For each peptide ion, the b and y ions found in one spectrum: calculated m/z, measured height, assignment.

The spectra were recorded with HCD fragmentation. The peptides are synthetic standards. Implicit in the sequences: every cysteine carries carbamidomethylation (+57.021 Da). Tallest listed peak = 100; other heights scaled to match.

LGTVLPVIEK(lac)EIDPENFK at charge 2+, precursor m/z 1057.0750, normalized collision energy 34
634.320|100 y5
1629.837|22 y13
272.160|19 b3
1320.632|14 y10
371.229|14 b4
1433.716|13 y11
147.113|13 y1
749.346|12 y6
862.430|9 y7
991.473|9 y8
1191.589|8 y9
408.224|7 y3

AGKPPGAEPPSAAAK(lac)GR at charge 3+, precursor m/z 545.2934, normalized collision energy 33
175.119|100 y1
645.368|62 y6
574.331|42 y5
503.294|23 y4
805.420|23 b9
432.257|16 y3
732.400|12 y7
232.140|10 y2
129.066|6 b2

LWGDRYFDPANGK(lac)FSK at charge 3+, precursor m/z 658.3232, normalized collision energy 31
837.400|100 y14++
920.484|70 y8
752.394|67 y6
1053.479|61 b8
930.439|58 y15++
460.745|36 y8++
300.171|36 b2
381.213|30 y3
823.431|30 y7
638.351|26 y5
147.113|22 y1
234.145|21 y2
751.375|14 y12++
611.288|10 b10++
938.452|6 b7
1182.579|5 y10
1221.569|4 b10
581.329|4 y4
628.320|3 b5
1345.642|3 y11
791.383|3 b6
591.793|2 y10++
472.219|1 b4
412.219|1 y7++
376.701|1 y6++
808.889|1 y13++
319.679|1 y5++

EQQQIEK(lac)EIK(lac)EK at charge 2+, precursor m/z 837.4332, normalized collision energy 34
1047.557|100 y7
476.271|93 y3
918.514|76 y6
1160.641|76 y8
147.113|73 y1
718.398|71 y5
276.155|48 y2
589.356|32 y4
258.108|30 b2
1288.699|30 y9
386.167|22 b3
1416.758|18 y10

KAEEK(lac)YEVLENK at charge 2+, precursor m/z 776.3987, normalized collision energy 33
261.156|100 y2
1049.515|67 b8
147.113|67 y1
950.447|60 b7
503.282|49 y4
1162.599|39 b9
390.198|38 y3
658.341|35 b5
1291.642|34 b10
821.404|31 b6
1423.695|29 y11
1352.658|29 y10
894.457|24 y7
329.182|18 b3
602.351|16 y5
731.393|15 y6
200.139|15 b2
1223.615|14 y9
1405.685|12 b11
458.225|9 b4